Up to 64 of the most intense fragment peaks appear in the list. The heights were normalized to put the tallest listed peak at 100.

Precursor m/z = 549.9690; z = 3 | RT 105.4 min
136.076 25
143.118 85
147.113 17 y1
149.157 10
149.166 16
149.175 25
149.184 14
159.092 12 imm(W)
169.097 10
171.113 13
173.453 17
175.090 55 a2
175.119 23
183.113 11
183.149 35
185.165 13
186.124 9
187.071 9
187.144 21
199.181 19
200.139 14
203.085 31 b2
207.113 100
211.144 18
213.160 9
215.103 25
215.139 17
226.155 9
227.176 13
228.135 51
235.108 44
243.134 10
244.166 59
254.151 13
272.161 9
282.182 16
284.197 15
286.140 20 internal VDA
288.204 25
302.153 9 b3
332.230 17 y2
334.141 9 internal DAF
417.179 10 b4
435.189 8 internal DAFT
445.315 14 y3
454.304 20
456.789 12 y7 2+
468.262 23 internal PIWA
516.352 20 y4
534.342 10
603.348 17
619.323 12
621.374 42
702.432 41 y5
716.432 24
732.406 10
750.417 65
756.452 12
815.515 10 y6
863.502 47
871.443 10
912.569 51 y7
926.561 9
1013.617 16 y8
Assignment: AMVDAFTPIWALK[Carbamidomethyl]K
Estimated confidence: 80%
Could also be: AMVDAFTPIWALKK[Carbamidomethyl] (confidence 10%)
Localization is not certain.
Source protein: Glutamate dehydrogenase (gluD, D5RE87)

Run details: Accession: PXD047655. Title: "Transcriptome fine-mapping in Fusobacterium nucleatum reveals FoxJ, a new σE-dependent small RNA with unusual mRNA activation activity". Origin (species): Fusobacterium nucleatum subsp. nucleatum ATCC 23726. The sample: strain: ATCC 23726; material: cells; genome: NZ_CP028109.1. Digestion enzyme: trypsin. Which instrument and fragmentation? Orbitrap Fusion and HCD.